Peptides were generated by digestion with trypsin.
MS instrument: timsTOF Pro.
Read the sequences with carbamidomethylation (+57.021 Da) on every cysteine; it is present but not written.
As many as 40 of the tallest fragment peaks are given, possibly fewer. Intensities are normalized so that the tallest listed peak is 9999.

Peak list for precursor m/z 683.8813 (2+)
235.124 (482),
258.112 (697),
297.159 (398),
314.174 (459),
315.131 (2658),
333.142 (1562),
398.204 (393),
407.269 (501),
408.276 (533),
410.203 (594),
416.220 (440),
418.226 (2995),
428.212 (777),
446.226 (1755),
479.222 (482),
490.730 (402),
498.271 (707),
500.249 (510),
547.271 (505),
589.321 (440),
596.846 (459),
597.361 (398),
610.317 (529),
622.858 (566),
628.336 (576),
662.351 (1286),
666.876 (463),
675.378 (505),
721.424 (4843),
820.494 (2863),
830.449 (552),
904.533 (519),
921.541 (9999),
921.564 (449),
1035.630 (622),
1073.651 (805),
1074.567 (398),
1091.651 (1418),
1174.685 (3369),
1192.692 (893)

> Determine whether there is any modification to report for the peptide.
No.

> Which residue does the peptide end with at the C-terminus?
K (lysine).

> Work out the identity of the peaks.
258.112 -> b3-H2O; 315.131 -> b4-H2O; 333.142 -> b4; 407.269 -> y3; 428.212 -> b5-H2O; 446.226 -> b5; 547.271 -> b6; 596.846 -> y11++; 628.336 -> b7-H2O; 675.378 -> precursor-NH3++; 721.424 -> y6; 820.494 -> y7; 921.541 -> y8; 1073.651 -> y10-H2O; 1091.651 -> y10; 1174.685 -> y11-H2O; 1192.692 -> y11

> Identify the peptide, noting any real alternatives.
SSTGITVNTVFLK - firm